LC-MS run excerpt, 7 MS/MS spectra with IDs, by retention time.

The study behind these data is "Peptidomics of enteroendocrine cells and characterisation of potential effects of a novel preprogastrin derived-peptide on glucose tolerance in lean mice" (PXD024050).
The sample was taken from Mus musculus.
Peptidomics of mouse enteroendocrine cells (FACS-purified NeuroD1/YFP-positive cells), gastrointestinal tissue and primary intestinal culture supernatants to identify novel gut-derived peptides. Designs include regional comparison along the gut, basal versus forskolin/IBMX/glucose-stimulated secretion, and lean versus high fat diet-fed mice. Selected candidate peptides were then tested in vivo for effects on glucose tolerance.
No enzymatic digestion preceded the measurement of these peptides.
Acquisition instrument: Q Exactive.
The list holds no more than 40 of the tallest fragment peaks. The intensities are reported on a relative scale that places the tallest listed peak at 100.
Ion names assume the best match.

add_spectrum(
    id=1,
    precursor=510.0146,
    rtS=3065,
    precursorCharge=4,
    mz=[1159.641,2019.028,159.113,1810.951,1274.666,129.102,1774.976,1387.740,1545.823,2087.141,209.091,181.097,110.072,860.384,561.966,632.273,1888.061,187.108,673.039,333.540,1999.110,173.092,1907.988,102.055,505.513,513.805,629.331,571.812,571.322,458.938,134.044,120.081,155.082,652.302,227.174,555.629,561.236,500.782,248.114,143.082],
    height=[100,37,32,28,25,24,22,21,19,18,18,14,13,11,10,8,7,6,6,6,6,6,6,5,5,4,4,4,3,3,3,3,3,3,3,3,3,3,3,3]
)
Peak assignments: y1 = 134.04, y9 = 1159.64, y10 = 1274.67, y11 = 1387.74, y13 = 1545.82, y16 = 1810.95, y17 = 1907.99, y9-H2O++ = 571.32, y9-NH3++ = 571.81, b2-H2O = 209.09, b6-H2O = 561.24, b7-H2O = 632.27, b9-H2O = 860.38, a1 = 102.06, precursor-H2O++++ = 505.51, PG internal = 155.08, LL internal = 227.17, imm H = 110.07
Likeliest peptide: EPGAHSALDTREEKRLLD
Chance of being right: 90%
Modifications: none
Monoisotopic mass: 2036.0287 Da
Bond coverage: 7 of 17
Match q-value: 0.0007
Observed mass: 2036.029 Da

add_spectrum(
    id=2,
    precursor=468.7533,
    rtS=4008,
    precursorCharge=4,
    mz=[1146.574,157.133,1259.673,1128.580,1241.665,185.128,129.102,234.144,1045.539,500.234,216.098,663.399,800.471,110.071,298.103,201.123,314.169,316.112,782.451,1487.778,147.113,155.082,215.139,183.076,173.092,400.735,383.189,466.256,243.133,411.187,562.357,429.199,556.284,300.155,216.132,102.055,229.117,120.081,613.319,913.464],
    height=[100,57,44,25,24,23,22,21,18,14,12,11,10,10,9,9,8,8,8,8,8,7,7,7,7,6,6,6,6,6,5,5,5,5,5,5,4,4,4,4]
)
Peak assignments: y1 = 147.11, y2 = 234.14, y5 = 562.36, y6 = 663.40, y7 = 800.47, y7++ = 400.74, y8++ = 466.26, y9 = 1045.54, y10 = 1146.57, y11 = 1259.67, y13 = 1487.78, b2 = 185.13, b3 = 314.17, b5 = 500.23, b6 = 613.32, y1-H2O = 129.10, y2-H2O = 216.13, y7-H2O = 782.45, y10-H2O = 1128.58, y11-H2O = 1241.67, a2 = 157.13, IS internal = 201.12, LT internal = 215.14, TN internal = 216.10, DL internal = 229.12, LE internal = 243.13, EAD-H2O internal = 298.10, ADL internal = 300.16, EAD internal = 316.11, LEAD internal = 429.20, imm E = 102.06, imm H = 110.07
Likeliest peptide: ALEADLLTNMHTSKISK
Chance of being right: 99%
Modifications: none
Monoisotopic mass: 1870.9822 Da
Bond coverage: 13 of 16
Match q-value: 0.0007
Observed mass: 1870.984 Da

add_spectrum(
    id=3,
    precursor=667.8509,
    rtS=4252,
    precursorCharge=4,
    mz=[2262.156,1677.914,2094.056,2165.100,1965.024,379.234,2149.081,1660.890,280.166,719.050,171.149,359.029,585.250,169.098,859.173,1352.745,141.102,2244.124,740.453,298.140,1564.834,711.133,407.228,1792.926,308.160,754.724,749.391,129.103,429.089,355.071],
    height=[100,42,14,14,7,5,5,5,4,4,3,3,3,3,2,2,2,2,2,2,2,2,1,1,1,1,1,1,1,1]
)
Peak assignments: y6 = 740.45, y11 = 1352.75, y14 = 1677.91, y15 = 1792.93, y17 = 1965.02, y18 = 2094.06, y19 = 2165.10, y20 = 2262.16, y20+++ = 754.72, b3 = 308.16, b4 = 407.23, y14-NH3 = 1660.89, a3 = 280.17, a4 = 379.23, PA-CO internal = 141.10, PA internal = 169.10, PAE internal = 298.14, PAEATD internal = 585.25
Likeliest peptide: (-17.03)-QPVVPAEATDPVEQRAQEAPRRQL
Chance of being right: 90%
Modifications: cyclisation to pyroglutamate on the N-terminus
Monoisotopic mass: 2667.3729 Da
Bond coverage: 9 of 23
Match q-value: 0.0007
Observed mass: 2667.374 Da

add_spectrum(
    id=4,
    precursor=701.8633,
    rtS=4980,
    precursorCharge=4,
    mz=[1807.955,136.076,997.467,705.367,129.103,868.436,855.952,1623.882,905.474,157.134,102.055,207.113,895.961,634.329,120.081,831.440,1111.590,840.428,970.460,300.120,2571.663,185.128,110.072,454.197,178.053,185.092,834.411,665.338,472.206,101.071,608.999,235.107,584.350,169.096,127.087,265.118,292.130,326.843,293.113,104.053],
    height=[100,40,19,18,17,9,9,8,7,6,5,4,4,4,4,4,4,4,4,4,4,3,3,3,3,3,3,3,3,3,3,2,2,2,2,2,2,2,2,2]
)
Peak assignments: y14 = 1623.88, y15++ = 855.95, y16 = 1807.96, b5 = 634.33, b6 = 705.37, b7 = 868.44, b8 = 997.47, y1-H2O = 129.10, y16-NH3++ = 895.96, AL-CO internal = 157.13, PS internal = 185.09, AL internal = 185.13, YA-CO internal = 207.11, YA internal = 235.11, YE-CO internal = 265.12, YE internal = 293.11, PSD internal = 300.12, PSDTA internal = 472.21, imm E = 102.06, imm M = 104.05, imm Y = 136.08
Likeliest peptide: SNRLYAYEPSDTALLYDNMKKALK
Chance of being right: 90%
Modifications: none
Monoisotopic mass: 2803.4215 Da
Bond coverage: 6 of 23
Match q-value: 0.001
Observed mass: 2803.424 Da

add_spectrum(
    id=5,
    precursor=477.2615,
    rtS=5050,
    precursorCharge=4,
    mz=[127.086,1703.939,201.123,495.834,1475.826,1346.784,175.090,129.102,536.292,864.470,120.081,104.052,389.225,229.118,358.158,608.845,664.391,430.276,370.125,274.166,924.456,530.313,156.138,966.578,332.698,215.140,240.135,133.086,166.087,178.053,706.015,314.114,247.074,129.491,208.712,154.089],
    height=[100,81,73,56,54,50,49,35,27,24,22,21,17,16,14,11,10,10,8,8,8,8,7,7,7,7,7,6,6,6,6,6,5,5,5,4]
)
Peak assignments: y3 = 389.23, y4 = 536.29, y5 = 664.39, y5++ = 332.70, y7 = 864.47, y11 = 1346.78, y12 = 1475.83, y13+++ = 530.31, y14 = 1703.94, y10-NH3++ = 608.85, a2 = 175.09, DL-CO internal = 201.12, DL internal = 229.12, MD internal = 247.07, DLE internal = 358.16, imm M = 104.05, imm F = 120.08
Likeliest peptide: AMDLELQKIAEKFSQR-(-0.98)
Chance of being right: 99%
Modifications: amidation on the C-terminus
Monoisotopic mass: 1905.0142 Da
Bond coverage: 8 of 15
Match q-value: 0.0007
Observed mass: 1905.017 Da

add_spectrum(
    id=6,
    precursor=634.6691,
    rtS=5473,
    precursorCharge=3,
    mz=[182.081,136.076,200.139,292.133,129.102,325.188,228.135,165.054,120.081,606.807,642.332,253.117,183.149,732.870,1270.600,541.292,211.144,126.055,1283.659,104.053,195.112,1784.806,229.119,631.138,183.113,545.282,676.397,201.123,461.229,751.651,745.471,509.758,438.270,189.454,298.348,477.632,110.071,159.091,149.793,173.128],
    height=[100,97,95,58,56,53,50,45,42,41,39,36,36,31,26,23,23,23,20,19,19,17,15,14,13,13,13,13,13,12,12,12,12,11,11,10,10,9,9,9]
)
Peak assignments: y1 = 182.08, y2 = 253.12, y14++ = 732.87, b2 = 228.14, b3 = 325.19, b4 = 438.27, a2 = 200.14, LP-CO internal = 183.15, PP internal = 195.11, DL-CO internal = 201.12, LP internal = 211.14, DL internal = 229.12, imm M = 104.05, imm Y = 136.08
Likeliest peptide: NLPLPPPPPPRGGDLMAY
Chance of being right: 90%
Modifications: none
Monoisotopic mass: 1900.9869 Da
Bond coverage: 5 of 17
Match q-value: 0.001
Observed mass: 1900.985 Da

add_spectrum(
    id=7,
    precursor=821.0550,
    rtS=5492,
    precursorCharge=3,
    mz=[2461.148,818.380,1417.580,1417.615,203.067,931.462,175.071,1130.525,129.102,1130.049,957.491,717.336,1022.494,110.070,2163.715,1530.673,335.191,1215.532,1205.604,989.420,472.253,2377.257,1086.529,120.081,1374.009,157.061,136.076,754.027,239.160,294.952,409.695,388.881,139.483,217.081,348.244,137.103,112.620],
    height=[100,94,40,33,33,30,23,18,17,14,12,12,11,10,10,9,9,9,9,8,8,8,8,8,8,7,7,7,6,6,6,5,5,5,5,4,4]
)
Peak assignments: y3 = 335.19, y4 = 472.25, y6 = 717.34, y7 = 818.38, y7++ = 409.70, y8 = 931.46, y17++ = 957.49, y19++ = 1086.53, y20++ = 1130.05, b2 = 203.07, b9 = 989.42, b13 = 1417.62, b14 = 1530.67, y1-H2O = 129.10, a2 = 175.07, precursor = 2461.15, SE internal = 217.08, imm H = 110.07
Likeliest peptide: SDSEEDVRALEADLLTNMHTSK
Chance of being right: 90%
Modifications: none
Monoisotopic mass: 2460.1438 Da
Bond coverage: 10 of 21
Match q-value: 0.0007
Observed mass: 2460.143 Da